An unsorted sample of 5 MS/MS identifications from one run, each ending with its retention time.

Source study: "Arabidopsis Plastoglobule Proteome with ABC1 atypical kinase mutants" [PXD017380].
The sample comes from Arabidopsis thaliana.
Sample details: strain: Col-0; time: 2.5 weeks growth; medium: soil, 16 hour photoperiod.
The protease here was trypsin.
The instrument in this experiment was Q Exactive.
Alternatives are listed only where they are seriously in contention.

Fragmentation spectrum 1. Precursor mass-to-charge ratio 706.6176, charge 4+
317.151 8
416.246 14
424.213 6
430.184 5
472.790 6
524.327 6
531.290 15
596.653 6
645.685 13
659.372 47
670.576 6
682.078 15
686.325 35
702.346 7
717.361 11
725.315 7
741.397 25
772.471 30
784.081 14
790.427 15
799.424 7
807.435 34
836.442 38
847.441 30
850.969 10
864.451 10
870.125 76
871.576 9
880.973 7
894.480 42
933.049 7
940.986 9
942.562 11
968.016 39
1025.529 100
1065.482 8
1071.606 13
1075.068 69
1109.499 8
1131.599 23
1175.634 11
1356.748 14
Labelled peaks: 317.15 [b3] | 531.29 [y5] | 596.65 [y17^3] | 645.69 [y18^3] | 659.37 [y6] | 702.35 [parent-NH3^4] | 772.47 [y7] | 807.44 [y15^2] | 836.44 [y24^3] | 850.97 [y16^2] | 870.13 [y25^3] | 894.48 [y17^2] | 942.56 [y9] | 968.02 [y18^2] | 1025.53 [y19^2] | 1071.61 [y10] | 1075.07 [y20^2] | 1131.60 [y21^2] | 1356.75 [y13]
Proposed peptide: SQTSASLVDFSSKEGDIEAVLKDIAGR [near certain, 99%]
RT (min): 41.9

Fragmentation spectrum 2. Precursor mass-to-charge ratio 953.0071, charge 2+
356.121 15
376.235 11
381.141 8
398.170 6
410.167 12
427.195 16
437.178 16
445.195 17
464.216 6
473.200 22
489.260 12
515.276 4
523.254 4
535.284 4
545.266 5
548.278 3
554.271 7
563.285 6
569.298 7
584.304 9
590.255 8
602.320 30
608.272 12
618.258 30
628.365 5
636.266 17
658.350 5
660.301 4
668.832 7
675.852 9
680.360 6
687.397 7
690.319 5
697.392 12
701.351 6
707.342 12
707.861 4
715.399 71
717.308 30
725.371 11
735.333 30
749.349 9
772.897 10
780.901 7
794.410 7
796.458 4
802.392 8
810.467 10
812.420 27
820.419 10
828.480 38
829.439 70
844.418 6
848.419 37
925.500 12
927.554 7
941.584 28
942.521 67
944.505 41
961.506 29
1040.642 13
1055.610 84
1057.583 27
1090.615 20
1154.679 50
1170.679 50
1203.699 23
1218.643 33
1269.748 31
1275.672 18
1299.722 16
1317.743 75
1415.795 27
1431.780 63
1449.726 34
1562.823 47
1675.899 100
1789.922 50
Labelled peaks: 356.12 [b5-H2O] | 473.20 [b6] | 608.27 [a7] | 618.26 [b7-H2O] | 636.27 [b7] | 707.34 [a8] | 725.37 [b15^2] | 735.33 [b8] | 772.90 [b16-H2O^2] | 820.42 [a9] | 829.44 [b17-H2O^2] | 848.42 [b9] | 944.51 [y9] | 961.51 [b10] | 1057.58 [y10] | 1170.68 [y11] | 1218.64 [b12] | 1269.75 [y12] | 1275.67 [b13] | 1415.80 [y13-NH3] | 1449.73 [b15] | 1562.82 [b16] | 1675.90 [b17] | 1789.92 [b18]
Proposed peptide: GDGGSVYVLIKEGSSLLNP [near certain, 99%]
RT (min): 44.3

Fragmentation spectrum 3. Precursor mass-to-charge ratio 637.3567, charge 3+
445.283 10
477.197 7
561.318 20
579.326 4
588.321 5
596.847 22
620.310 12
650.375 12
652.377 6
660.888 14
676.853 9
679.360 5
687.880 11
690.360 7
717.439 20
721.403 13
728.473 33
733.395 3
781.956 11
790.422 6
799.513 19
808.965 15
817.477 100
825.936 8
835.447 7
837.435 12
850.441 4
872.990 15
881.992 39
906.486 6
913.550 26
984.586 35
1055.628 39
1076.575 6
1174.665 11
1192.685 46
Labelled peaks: 445.28 [y4] | 477.20 [b4] | 588.32 [y12-NH3^2] | 596.85 [y12^2] | 620.31 [b12^2] | 652.38 [y13-NH3^2] | 660.89 [y13^2] | 676.85 [b13^2] | 717.44 [y14^2] | 728.47 [y7] | 733.40 [b14^2] | 781.96 [y15^2] | 790.42 [b15^2] | 799.51 [y8] | 808.97 [y16-NH3^2] | 817.48 [y16^2] | 825.94 [b16^2] | 837.44 [b7-H2O] | 872.99 [y17-H2O^2] | 881.99 [y17^2] | 913.55 [y9] | 984.59 [y10] | 1055.63 [y11] | 1192.69 [y12]
Proposed peptide: FEAELKHAANAGLLNALK [near certain, 99%]
RT (min): 32.9

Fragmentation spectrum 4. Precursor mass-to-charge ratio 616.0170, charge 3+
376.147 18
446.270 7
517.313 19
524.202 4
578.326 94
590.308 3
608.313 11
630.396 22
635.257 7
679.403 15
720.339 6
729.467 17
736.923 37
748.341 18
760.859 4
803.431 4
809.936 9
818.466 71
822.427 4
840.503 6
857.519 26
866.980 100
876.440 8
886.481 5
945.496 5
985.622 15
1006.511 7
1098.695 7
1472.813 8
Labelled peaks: 446.27 [y4] | 517.31 [y5] | 578.33 [y15^3] | 630.40 [y6] | 635.26 [int PYDMQ] | 679.40 [y12^2] | 720.34 [a6] | 729.47 [y7] | 736.92 [y13^2] | 748.34 [b6] | 809.94 [y14-NH3^2] | 840.50 [y8-NH3] | 857.52 [y8] | 866.98 [y15^2] | 985.62 [y9] | 1098.70 [y10] | 1472.81 [y13]
Proposed peptide: IPYDMQLKQVLANGKK [near certain, 99%]
RT (min): 31.4

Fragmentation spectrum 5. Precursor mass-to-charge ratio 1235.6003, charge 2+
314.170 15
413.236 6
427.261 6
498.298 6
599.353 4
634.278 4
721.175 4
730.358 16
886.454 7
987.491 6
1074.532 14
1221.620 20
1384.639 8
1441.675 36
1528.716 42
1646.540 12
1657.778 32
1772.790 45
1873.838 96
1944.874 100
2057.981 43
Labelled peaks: 314.17 [b3] | 413.24 [b4] | 427.26 [int VDVL] | 730.36 [y6] | 886.45 [y8] | 987.49 [y9] | 1074.53 [y10] | 1221.62 [y11] | 1384.64 [y12] | 1441.68 [y13] | 1528.72 [y14] | 1657.78 [y15] | 1772.79 [y16] | 1873.84 [y17] | 1944.87 [y18] | 2057.98 [y19]
Proposed peptide: VVDVLATDESGYFSTGVSFYGTR [near certain, 99%]
RT (min): 41.1